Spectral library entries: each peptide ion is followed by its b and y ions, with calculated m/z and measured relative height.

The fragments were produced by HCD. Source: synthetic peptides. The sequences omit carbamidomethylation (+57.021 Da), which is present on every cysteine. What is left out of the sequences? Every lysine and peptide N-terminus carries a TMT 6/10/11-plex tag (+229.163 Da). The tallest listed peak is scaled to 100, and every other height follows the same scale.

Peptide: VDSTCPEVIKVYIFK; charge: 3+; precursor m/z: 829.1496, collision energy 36
  moz = 329.239 i = 32 assignment = b1
  moz = 376.276 i = 100 assignment = y1
  moz = 444.266 i = 56 assignment = b2
  moz = 523.344 i = 53 assignment = y2
  moz = 531.298 i = 14 assignment = b3
  moz = 628.413 i = 28 assignment = y6^2+
  moz = 632.345 i = 17 assignment = b4
  moz = 636.428 i = 34 assignment = y3
  moz = 684.955 i = 21 assignment = y7^2+
  moz = 734.489 i = 21 assignment = y8^2+
  moz = 792.376 i = 49 assignment = b5
  moz = 794.444 i = 79 assignment = b10^2+
  moz = 799.492 i = 65 assignment = y4
  moz = 843.979 i = 47 assignment = b11^2+
  moz = 847.536 i = 40 assignment = y10^2+
  moz = 898.560 i = 44 assignment = y5
  moz = 925.510 i = 41 assignment = b12^2+
  moz = 927.552 i = 13 assignment = y11^2+
  moz = 978.076 i = 6 assignment = y12^2+
  moz = 982.052 i = 19 assignment = b13^2+
  moz = 1018.471 i = 30 assignment = b7
  moz = 1021.592 i = 29 assignment = y13^2+
  moz = 1055.587 i = 17 assignment = b14^2+
  moz = 1079.105 i = 24 assignment = y14^2+
  moz = 1117.540 i = 26 assignment = b8
  moz = 1230.624 i = 20 assignment = b9
  moz = 1255.818 i = 19 assignment = y6
  moz = 1368.902 i = 8 assignment = y7

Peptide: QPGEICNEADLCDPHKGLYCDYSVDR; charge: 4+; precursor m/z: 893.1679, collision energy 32
  moz = 175.119 i = 18 assignment = y1
  moz = 358.229 i = 46 assignment = b1
  moz = 476.246 i = 2 assignment = y4
  moz = 512.303 i = 5 assignment = b3
  moz = 581.289 i = 5 assignment = y12^3+
  moz = 613.640 i = 82 assignment = y13^3+
  moz = 639.310 i = 19 assignment = y5
  moz = 641.346 i = 46 assignment = b4
  moz = 705.326 i = 3 assignment = y15^3+
  moz = 743.021 i = 9 assignment = y16^3+
  moz = 754.430 i = 42 assignment = b5
  moz = 775.045 i = 3 assignment = b16^3+
  moz = 802.901 i = 17 assignment = y11^2+
  moz = 805.042 i = 7 assignment = y18^3+
  moz = 831.747 i = 6 assignment = b18^3+
  moz = 871.430 i = 13 assignment = y12^2+
  moz = 886.102 i = 5 assignment = b19^3+
  moz = 914.460 i = 20 assignment = b6
  moz = 919.956 i = 100 assignment = y13^2+
  moz = 977.470 i = 10 assignment = y14^2+
  moz = 1028.503 i = 7 assignment = b7
  moz = 1057.485 i = 13 assignment = y15^2+
  moz = 1071.481 i = 4 assignment = y25^3+
  moz = 1077.431 i = 5 assignment = y8
  moz = 1114.027 i = 11 assignment = y16^2+
  moz = 1157.546 i = 3 assignment = b8
  moz = 1171.541 i = 17 assignment = y17^2+
  moz = 1207.059 i = 14 assignment = y18^2+
  moz = 1247.536 i = 8 assignment = y10
  moz = 1328.602 i = 5 assignment = y20^2+
  moz = 1343.610 i = 4 assignment = b10
  moz = 1731.752 i = 3 assignment = b13

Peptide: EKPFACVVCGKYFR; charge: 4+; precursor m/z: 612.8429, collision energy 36
  moz = 175.119 i = 55 assignment = y1
  moz = 322.187 i = 4 assignment = y2
  moz = 358.739 i = 57 assignment = b2^2+
  moz = 359.213 i = 27 assignment = b1
  moz = 407.265 i = 5 assignment = b3^2+
  moz = 450.269 i = 8 assignment = y5^2+
  moz = 480.800 i = 30 assignment = b4^2+
  moz = 516.318 i = 46 assignment = b5^2+
  moz = 530.284 i = 9 assignment = y6^2+
  moz = 579.818 i = 19 assignment = y7^2+
  moz = 596.333 i = 100 assignment = b6^2+
  moz = 629.352 i = 14 assignment = y8^2+
  moz = 645.868 i = 56 assignment = b7^2+
  moz = 655.374 i = 35 assignment = b11^3+
  moz = 695.402 i = 27 assignment = b8^2+
  moz = 697.386 i = 28 assignment = y13^3+
  moz = 709.368 i = 21 assignment = y9^2+
  moz = 709.728 i = 14 assignment = b12^3+
  moz = 744.886 i = 20 assignment = y10^2+
  moz = 758.751 i = 36 assignment = b13^3+
  moz = 775.417 i = 12 assignment = b9^2+
  moz = 818.420 i = 22 assignment = y11^2+
  moz = 866.947 i = 77 assignment = y12^2+
  moz = 899.530 i = 7 assignment = y5
  moz = 1059.561 i = 28 assignment = y6
  moz = 1158.629 i = 12 assignment = y7
  moz = 1417.728 i = 7 assignment = y9

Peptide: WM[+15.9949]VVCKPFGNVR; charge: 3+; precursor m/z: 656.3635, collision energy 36
  moz = 175.119 i = 100 assignment = y1
  moz = 416.250 i = 44 assignment = b1
  moz = 445.252 i = 11 assignment = y4
  moz = 523.819 i = 22 assignment = y7^2+
  moz = 563.285 i = 11 assignment = b2
  moz = 603.834 i = 22 assignment = y8^2+
  moz = 639.859 i = 33 assignment = b6^2+
  moz = 653.369 i = 33 assignment = y9^2+
  moz = 662.353 i = 11 assignment = b3
  moz = 689.373 i = 100 assignment = y6
  moz = 702.903 i = 33 assignment = y10^2+
  moz = 847.452 i = 22 assignment = b10^2+
  moz = 1046.631 i = 11 assignment = y7
  moz = 1206.661 i = 22 assignment = y8
  moz = 1305.730 i = 22 assignment = y9